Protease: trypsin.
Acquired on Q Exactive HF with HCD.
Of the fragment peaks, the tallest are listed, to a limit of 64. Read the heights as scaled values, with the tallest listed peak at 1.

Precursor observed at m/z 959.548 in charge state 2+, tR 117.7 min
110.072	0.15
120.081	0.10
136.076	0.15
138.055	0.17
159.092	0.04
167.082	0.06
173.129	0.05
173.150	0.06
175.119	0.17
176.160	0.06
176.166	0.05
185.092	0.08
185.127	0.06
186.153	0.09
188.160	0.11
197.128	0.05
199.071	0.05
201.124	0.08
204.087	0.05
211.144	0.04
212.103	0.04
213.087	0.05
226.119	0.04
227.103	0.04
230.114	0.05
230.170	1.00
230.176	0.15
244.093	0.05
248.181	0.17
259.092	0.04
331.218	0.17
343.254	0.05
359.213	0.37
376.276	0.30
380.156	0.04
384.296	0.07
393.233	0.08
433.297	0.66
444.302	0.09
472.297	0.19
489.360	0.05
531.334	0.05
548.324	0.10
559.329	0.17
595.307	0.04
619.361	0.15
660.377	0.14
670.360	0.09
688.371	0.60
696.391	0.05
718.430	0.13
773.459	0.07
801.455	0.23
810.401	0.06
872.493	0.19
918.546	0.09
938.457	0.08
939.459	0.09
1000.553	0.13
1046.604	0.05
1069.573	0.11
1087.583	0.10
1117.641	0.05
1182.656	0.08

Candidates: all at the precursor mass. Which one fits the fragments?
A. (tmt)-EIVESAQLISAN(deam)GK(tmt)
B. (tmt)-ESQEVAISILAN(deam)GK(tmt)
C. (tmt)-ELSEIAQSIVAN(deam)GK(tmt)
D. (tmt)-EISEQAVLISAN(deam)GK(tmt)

Answer: C, (tmt)-ELSEIAQSIVAN(deam)GK(tmt). b and y ions matched in the spectrum: 6 for A, 5 for B, 16 for C and 8 for D.

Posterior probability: 0.99
Marked peaks:
m/z 173.129: int LS-CO
m/z 185.127: int IA
m/z 201.124: int LS
m/z 230.170: intact tag
m/z 244.093: int AN(deam)G
m/z 331.218: a1+
m/z 359.213: b1+
m/z 376.276: y1+
m/z 433.297: y2+
m/z 444.302: a2+
m/z 472.297: b2+
m/z 531.334: a3+
m/z 548.324: y3+
m/z 559.329: b3+
m/z 619.361: y4+
m/z 660.377: a4+
m/z 670.360: b4-H2O+
m/z 688.371: b4+
m/z 718.430: y5+
m/z 773.459: a5+
m/z 801.455: b5+
m/z 872.493: b6+
m/z 918.546: y7+
m/z 1000.553: b7+
m/z 1046.604: y8+
m/z 1069.573: b8-H2O+
m/z 1087.583: b8+
m/z 1117.641: y9+
m/z 1182.656: b9-H2O+